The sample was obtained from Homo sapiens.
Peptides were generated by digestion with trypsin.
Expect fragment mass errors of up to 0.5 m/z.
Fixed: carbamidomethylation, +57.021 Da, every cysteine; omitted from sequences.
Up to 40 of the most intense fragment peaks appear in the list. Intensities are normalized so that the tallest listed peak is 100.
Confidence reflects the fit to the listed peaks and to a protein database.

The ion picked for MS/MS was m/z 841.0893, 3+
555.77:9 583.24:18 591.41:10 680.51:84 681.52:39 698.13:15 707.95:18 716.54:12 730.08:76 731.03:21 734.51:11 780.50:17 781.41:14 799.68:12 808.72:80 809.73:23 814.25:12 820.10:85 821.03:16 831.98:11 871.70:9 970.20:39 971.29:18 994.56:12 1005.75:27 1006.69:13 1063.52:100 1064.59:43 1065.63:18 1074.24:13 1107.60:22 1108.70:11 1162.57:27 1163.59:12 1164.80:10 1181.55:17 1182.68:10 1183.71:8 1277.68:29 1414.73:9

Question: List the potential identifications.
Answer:
- M(ox)LNHAPSVQIHDVPADLLTYDR (99%)

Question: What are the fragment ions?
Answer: 583.24 b5; 680.51 b12^2 or b6; 707.95 y12^2; 716.54 y19^3; 730.08 b13^2; 780.50 y6; 814.25 b15^2; 871.70 b16^2; 970.20 y17^2; 994.56 b9; 1005.75 y18^2; 1063.52 y9; 1064.59 y9 isotope; 1074.24 y19^2; 1107.60 b10; 1108.70 b10 isotope; 1162.57 y10; 1163.59 y10 isotope; 1277.68 y11; 1414.73 y12

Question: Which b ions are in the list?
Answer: b5, b9, b10, b13, b15 and b16.

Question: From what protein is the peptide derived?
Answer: Histone deacetylase 3 (HDAC3, O15379), residues 368 to 389.

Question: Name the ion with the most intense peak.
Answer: The peak at m/z 1063.52 is the ion y9, which here means the last 9 residues (PADLLTYDR), charge 1+.

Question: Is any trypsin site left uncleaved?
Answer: No, none.